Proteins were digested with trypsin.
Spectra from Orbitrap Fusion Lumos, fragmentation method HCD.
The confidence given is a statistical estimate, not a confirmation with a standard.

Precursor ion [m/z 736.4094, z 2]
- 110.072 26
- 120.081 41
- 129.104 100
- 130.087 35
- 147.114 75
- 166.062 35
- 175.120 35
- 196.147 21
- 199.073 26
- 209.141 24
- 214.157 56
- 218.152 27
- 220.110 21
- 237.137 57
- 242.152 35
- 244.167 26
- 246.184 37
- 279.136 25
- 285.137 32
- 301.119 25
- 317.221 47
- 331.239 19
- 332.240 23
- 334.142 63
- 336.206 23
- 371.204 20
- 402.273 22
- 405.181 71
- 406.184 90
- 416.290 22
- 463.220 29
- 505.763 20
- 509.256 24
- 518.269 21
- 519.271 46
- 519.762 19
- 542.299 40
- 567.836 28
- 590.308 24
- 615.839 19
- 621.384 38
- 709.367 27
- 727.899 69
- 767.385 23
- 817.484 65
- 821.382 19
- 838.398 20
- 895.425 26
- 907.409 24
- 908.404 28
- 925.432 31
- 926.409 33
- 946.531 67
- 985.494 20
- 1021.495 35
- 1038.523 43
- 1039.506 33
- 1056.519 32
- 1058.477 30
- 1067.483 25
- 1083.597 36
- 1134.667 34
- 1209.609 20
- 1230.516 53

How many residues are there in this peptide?
The peptide is 14 residues long.

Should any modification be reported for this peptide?
No, none to report.

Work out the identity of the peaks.
imm. H = 110.072, imm. F = 120.081, y1-H2O = 129.104, y1-NH3 = 130.087, y1 = 147.114, a2 = 214.157, b2 = 242.152, y2 = 246.184, y3 = 317.221, y4 = 416.290, b9-H2O^2 = 463.220, b4-NH3 = 509.256, b10-H2O^2 = 519.762, y11^2 = 542.299, y12^2 = 615.839, prec-NH3^2 = 727.899, y9 = 817.484, b8-H2O = 838.398, b9-H2O = 925.432, b9-NH3 = 926.409, y10 = 946.531, b10-H2O = 1038.523, b10-NH3 = 1039.506, b10 = 1056.519, y11 = 1083.597, b12-NH3 = 1209.609

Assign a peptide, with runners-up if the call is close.
1) QIFHEGGSSIVAVK (99%)

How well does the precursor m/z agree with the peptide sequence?
Using the theoretical m/z of 736.3988, one obtains an error of +14.4 ppm.

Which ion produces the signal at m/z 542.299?
The identity of the m/z 542.299 peak is y11^2: the last 11 residues (HEGGSSIVAVK), charge 2+.

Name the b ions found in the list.
b2 and b10.

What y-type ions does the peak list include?
y1, y2, y3, y4, y9, y10, y11 and y12.